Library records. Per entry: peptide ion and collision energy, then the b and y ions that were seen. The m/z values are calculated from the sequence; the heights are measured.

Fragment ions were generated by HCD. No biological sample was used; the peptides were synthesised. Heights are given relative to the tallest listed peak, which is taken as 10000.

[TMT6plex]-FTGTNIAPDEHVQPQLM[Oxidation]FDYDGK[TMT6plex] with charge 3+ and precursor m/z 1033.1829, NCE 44
Ion at 376.276, int. 1300 <y(1)>; Ion at 377.239, int. 2200 <b(1)>; Ion at 433.297, int. 4700 <y(2)>;
Ion at 478.286, int. 1200 <b(2)>; Ion at 535.308, int. 1100 <b(3)>; Ion at 548.324, int. 700 <y(3)>;
Ion at 636.355, int. 1899 <b(4)>; Ion at 706.854, int. 100 <b(11)^2+>; Ion at 711.387, int. 1200 <y(4)>;
Ion at 750.398, int. 10000 <b(5)>; Ion at 826.414, int. 500 <y(5)>; Ion at 863.482, int. 3799 <b(6)>;
Ion at 934.520, int. 3501 <b(7)>; Ion at 973.483, int. 400 <y(6)>; Ion at 1146.599, int. 1200 <b(9)>;
Ion at 1275.642, int. 700 <b(10)>

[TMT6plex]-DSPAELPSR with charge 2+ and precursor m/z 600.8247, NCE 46
Ion at 175.119, int. 4399 <y(1)>; Ion at 262.151, int. 400 <y(2)>; Ion at 345.197, int. 5098 <b(1)>;
Ion at 359.204, int. 3000 <y(3)>; Ion at 432.229, int. 4199 <b(2)>; Ion at 472.288, int. 4800 <y(4)>;
Ion at 529.282, int. 700 <b(3)>; Ion at 600.319, int. 6499 <b(4)>; Ion at 601.330, int. 2300 <y(5)>;
Ion at 672.367, int. 700 <y(6)>; Ion at 729.362, int. 10000 <b(5)>; Ion at 769.420, int. 2200 <y(7)>;
Ion at 842.446, int. 1200 <b(6)>; Ion at 856.452, int. 7002 <y(8)>

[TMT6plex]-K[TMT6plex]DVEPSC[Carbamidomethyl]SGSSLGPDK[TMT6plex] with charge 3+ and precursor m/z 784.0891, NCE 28
Ion at 294.218, int. 200 <b(1)^2+>; Ion at 294.681, int. 1200 <y(3)^2+>; Ion at 323.192, int. 800 <y(4)^2+>;
Ion at 351.731, int. 3201 <b(2)^2+>; Ion at 376.276, int. 3799 <y(1)>; Ion at 379.734, int. 500 <y(5)^2+>;
Ion at 401.265, int. 800 <b(3)^2+>; Ion at 423.250, int. 100 <y(6)^2+>; Ion at 465.787, int. 5898 <b(4)^2+>;
Ion at 491.303, int. 400 <y(2)>; Ion at 495.277, int. 100 <y(8)^2+>; Ion at 514.313, int. 700 <b(5)^2+>;
Ion at 538.793, int. 200 <y(9)^2+>; Ion at 557.829, int. 1000 <b(6)^2+>; Ion at 588.355, int. 5298 <y(3)>;
Ion at 618.808, int. 200 <y(10)^2+>; Ion at 637.844, int. 1801 <b(7)^2+>; Ion at 645.377, int. 10000 <y(4)>;
Ion at 681.360, int. 1899 <b(8)^2+>; Ion at 702.455, int. 400 <b(2)>; Ion at 709.871, int. 2000 <b(9)^2+>;
Ion at 710.851, int. 2700 <y(12)^2+>; Ion at 753.387, int. 3701 <b(10)^2+>; Ion at 758.461, int. 2100 <y(5)>;
Ion at 796.903, int. 5400 <b(11)^2+>; Ion at 801.523, int. 300 <b(3)>; Ion at 845.493, int. 1500 <y(6)>;
Ion at 853.445, int. 5098 <b(12)^2+>; Ion at 881.956, int. 4199 <b(13)^2+>; Ion at 930.566, int. 1801 <b(4)>;
Ion at 932.525, int. 600 <y(7)>; Ion at 987.996, int. 1300 <b(15)^2+>; Ion at 989.547, int. 700 <y(8)>;
Ion at 1076.578, int. 600 <y(9)>; Ion at 1114.651, int. 100 <b(6)>; Ion at 1236.609, int. 100 <y(10)>;
Ion at 1420.694, int. 500 <y(12)>

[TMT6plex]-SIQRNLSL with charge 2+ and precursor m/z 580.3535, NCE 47
Ion at 132.102, int. 1500 <y(1)>; Ion at 219.134, int. 2300 <y(2)>; Ion at 317.202, int. 7202 <b(1)>;
Ion at 357.727, int. 3201 <b(4)^2+>; Ion at 414.748, int. 1700 <b(5)^2+>; Ion at 430.286, int. 10000 <b(2)>;
Ion at 471.290, int. 500 <b(6)^2+>; Ion at 514.806, int. 700 <b(7)^2+>; Ion at 558.345, int. 6201 <b(3)>;
Ion at 602.362, int. 700 <y(5)>; Ion at 714.446, int. 400 <b(4)>; Ion at 730.421, int. 1000 <y(6)>;
Ion at 828.489, int. 500 <b(5)>; Ion at 843.505, int. 700 <y(7)>

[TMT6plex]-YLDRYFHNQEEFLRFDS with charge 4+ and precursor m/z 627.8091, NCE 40
Ion at 106.050, int. 800 <y(1)>; Ion at 221.077, int. 500 <y(2)>; Ion at 368.145, int. 200 <y(3)>;
Ion at 389.226, int. 5098 <b(4)^2+>; Ion at 393.234, int. 1600 <b(1)>; Ion at 408.884, int. 1600 <b(7)^3+>;
Ion at 446.898, int. 5298 <b(8)^3+>; Ion at 470.758, int. 2200 <b(5)^2+>; Ion at 489.584, int. 1400 <b(9)^3+>;
Ion at 506.318, int. 1000 <b(2)>; Ion at 524.246, int. 2400 <y(4)>; Ion at 532.598, int. 400 <b(10)^3+>;
Ion at 544.292, int. 10000 <b(6)^2+>; Ion at 575.612, int. 100 <b(11)^3+>; Ion at 612.822, int. 8398 <b(7)^2+>;
Ion at 621.345, int. 4600 <b(3)>; Ion at 637.330, int. 3101 <y(5)>; Ion at 662.330, int. 300 <b(13)^3+>;
Ion at 669.843, int. 3701 <b(8)^2+>; Ion at 733.873, int. 900 <b(9)^2+>; Ion at 777.446, int. 200 <b(4)>;
Ion at 784.399, int. 4199 <y(6)>; Ion at 798.394, int. 500 <b(10)^2+>; Ion at 862.915, int. 400 <b(11)^2+>;
Ion at 913.441, int. 2900 <y(7)>; Ion at 1042.484, int. 1899 <y(8)>; Ion at 1087.577, int. 600 <b(6)>;
Ion at 1170.543, int. 200 <y(9)>

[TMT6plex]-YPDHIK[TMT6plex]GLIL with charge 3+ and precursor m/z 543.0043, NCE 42
Ion at 132.102, int. 100 <y(1)>; Ion at 245.186, int. 200 <y(2)>; Ion at 371.690, int. 6602 <b(4)^2+>;
Ion at 393.234, int. 2600 <b(1)>; Ion at 415.292, int. 1100 <y(4)>; Ion at 428.232, int. 400 <b(5)^2+>;
Ion at 490.286, int. 100 <b(2)>; Ion at 605.313, int. 10000 <b(3)>; Ion at 606.861, int. 200 <b(6)^2+>;
Ion at 635.371, int. 500 <b(7)^2+>; Ion at 691.913, int. 100 <b(8)^2+>; Ion at 742.372, int. 2100 <b(4)>;
Ion at 772.549, int. 700 <y(5)>; Ion at 855.456, int. 100 <b(5)>; Ion at 885.633, int. 200 <y(6)>

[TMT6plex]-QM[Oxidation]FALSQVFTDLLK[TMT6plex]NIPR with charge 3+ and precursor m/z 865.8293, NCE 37
Ion at 120.081, int. 1482 <F immonium>; Ion at 175.119, int. 1111 <y(1)>; Ion at 272.172, int. 3704 <y(2)>;
Ion at 358.229, int. 4075 <b(1)>; Ion at 385.256, int. 741 <y(3)>; Ion at 428.782, int. 370 <y(5)^2+>;
Ion at 499.299, int. 1482 <y(4)>; Ion at 505.264, int. 1111 <b(2)>; Ion at 541.866, int. 10000 <y(7)^2+>;
Ion at 599.379, int. 1111 <y(8)^2+>; Ion at 649.903, int. 1111 <y(9)^2+>; Ion at 652.333, int. 1111 <b(3)>;
Ion at 723.370, int. 1852 <b(4)>; Ion at 772.972, int. 1111 <y(11)^2+>; Ion at 836.454, int. 1852 <b(5)>;
Ion at 837.001, int. 741 <y(12)^2+>; Ion at 856.557, int. 1482 <y(5)>; Ion at 880.517, int. 1482 <y(13)^2+>;
Ion at 923.486, int. 741 <b(6)>; Ion at 937.059, int. 1111 <y(14)^2+>; Ion at 972.578, int. 1111 <y(15)^2+>;
Ion at 1046.112, int. 1111 <y(16)^2+>; Ion at 1051.544, int. 1482 <b(7)>; Ion at 1082.725, int. 1852 <y(7)>;
Ion at 1106.116, int. 741 <b(15)^2+>; Ion at 1150.613, int. 741 <b(8)>; Ion at 1162.658, int. 370 <b(16)^2+>;
Ion at 1197.752, int. 1482 <y(8)>; Ion at 1298.799, int. 2593 <y(9)>; Ion at 1445.868, int. 2964 <y(10)>;
Ion at 1513.756, int. 370 <b(11)>; Ion at 1544.936, int. 741 <y(11)>; Ion at 1760.027, int. 741 <y(13)>

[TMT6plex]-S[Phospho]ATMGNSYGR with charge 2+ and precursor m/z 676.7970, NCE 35
Ion at 175.119, int. 10000 <y(1)>; Ion at 232.140, int. 1899 <y(2)>; Ion at 395.204, int. 1500 <y(3)>;
Ion at 397.169, int. 5200 <b(1)>; Ion at 482.236, int. 1200 <y(4)>; Ion at 596.279, int. 1100 <y(5)>;
Ion at 653.300, int. 4600 <y(6)>; Ion at 784.341, int. 4700 <y(7)>; Ion at 885.388, int. 4199 <y(8)>;
Ion at 956.425, int. 6201 <y(9)>

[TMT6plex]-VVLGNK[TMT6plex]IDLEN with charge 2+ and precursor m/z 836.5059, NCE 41
Ion at 329.239, int. 10000 <b(1)>; Ion at 428.307, int. 7002 <b(2)>; Ion at 535.360, int. 3000 <b(6)^2+>;
Ion at 541.391, int. 3799 <b(3)>; Ion at 591.902, int. 900 <b(7)^2+>; Ion at 598.413, int. 1600 <b(4)>;
Ion at 649.416, int. 9502 <b(8)^2+>; Ion at 705.958, int. 600 <b(9)^2+>; Ion at 712.456, int. 1801 <b(5)>;
Ion at 770.479, int. 700 <b(10)^2+>; Ion at 960.556, int. 600 <y(6)>; Ion at 1074.599, int. 400 <y(7)>;
Ion at 1131.621, int. 1100 <y(8)>; Ion at 1244.705, int. 800 <y(9)>; Ion at 1297.824, int. 200 <b(8)>;
Ion at 1343.773, int. 800 <y(10)>

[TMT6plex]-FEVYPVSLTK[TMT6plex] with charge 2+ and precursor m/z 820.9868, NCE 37
Ion at 376.276, int. 3201 <y(1)>; Ion at 377.239, int. 2500 <b(1)>; Ion at 437.284, int. 100 <y(6)^2+>;
Ion at 477.323, int. 2800 <y(2)>; Ion at 506.281, int. 10000 <b(2)>; Ion at 590.407, int. 1400 <y(3)>;
Ion at 605.350, int. 7798 <b(3)>; Ion at 677.440, int. 3401 <y(4)>; Ion at 768.413, int. 5898 <b(4)>;
Ion at 776.508, int. 700 <y(5)>; Ion at 865.466, int. 500 <b(5)>; Ion at 873.561, int. 7700 <y(6)>;
Ion at 964.534, int. 800 <b(6)>; Ion at 1036.624, int. 2400 <y(7)>; Ion at 1051.566, int. 600 <b(7)>;
Ion at 1135.692, int. 800 <y(8)>; Ion at 1164.650, int. 300 <b(8)>; Ion at 1264.735, int. 600 <y(9)>

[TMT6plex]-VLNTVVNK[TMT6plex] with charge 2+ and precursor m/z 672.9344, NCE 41
Ion at 329.239, int. 10000 <b(1)>; Ion at 376.276, int. 5601 <y(1)>; Ion at 442.323, int. 3101 <b(2)>;
Ion at 490.319, int. 5298 <y(2)>; Ion at 556.366, int. 3999 <b(3)>; Ion at 589.387, int. 3999 <y(3)>;
Ion at 657.413, int. 5098 <b(4)>; Ion at 688.456, int. 1899 <y(4)>; Ion at 756.482, int. 3401 <b(5)>;
Ion at 789.503, int. 1200 <y(5)>; Ion at 855.550, int. 1100 <b(6)>; Ion at 903.546, int. 1600 <y(6)>;
Ion at 1016.630, int. 1300 <y(7)>

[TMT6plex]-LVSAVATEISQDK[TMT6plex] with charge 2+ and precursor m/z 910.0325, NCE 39
Ion at 343.254, int. 10000 <b(1)>; Ion at 376.276, int. 9600 <y(1)>; Ion at 442.323, int. 4399 <b(2)>;
Ion at 491.303, int. 1500 <y(2)>; Ion at 529.355, int. 3301 <b(3)>; Ion at 600.392, int. 3601 <b(4)>;
Ion at 619.361, int. 900 <y(3)>; Ion at 689.375, int. 100 <y(11)^2+>; Ion at 699.460, int. 2500 <b(5)>;
Ion at 706.393, int. 2000 <y(4)>; Ion at 770.497, int. 1300 <b(6)>; Ion at 819.477, int. 900 <y(5)>;
Ion at 871.545, int. 600 <b(7)>; Ion at 948.520, int. 400 <y(6)>; Ion at 1000.588, int. 700 <b(8)>;
Ion at 1049.568, int. 600 <y(7)>; Ion at 1113.672, int. 300 <b(9)>; Ion at 1120.605, int. 800 <y(8)>;
Ion at 1219.673, int. 300 <y(9)>; Ion at 1290.710, int. 100 <y(10)>; Ion at 1377.742, int. 200 <y(11)>

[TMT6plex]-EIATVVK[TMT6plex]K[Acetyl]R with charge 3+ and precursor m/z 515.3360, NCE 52
Ion at 175.119, int. 10000 <y(1)>; Ion at 345.224, int. 1000 <y(2)>; Ion at 359.213, int. 9199 <b(1)>;
Ion at 401.279, int. 900 <y(4)^2+>; Ion at 472.297, int. 5498 <b(2)>; Ion at 501.337, int. 400 <y(6)^2+>;
Ion at 543.334, int. 5801 <b(3)>; Ion at 644.382, int. 3999 <b(4)>; Ion at 685.445, int. 1600 <b(8)^2+>;
Ion at 702.482, int. 400 <y(3)>; Ion at 743.450, int. 1700 <b(5)>; Ion at 801.551, int. 500 <y(4)>;
Ion at 1001.667, int. 500 <y(6)>; Ion at 1072.704, int. 600 <y(7)>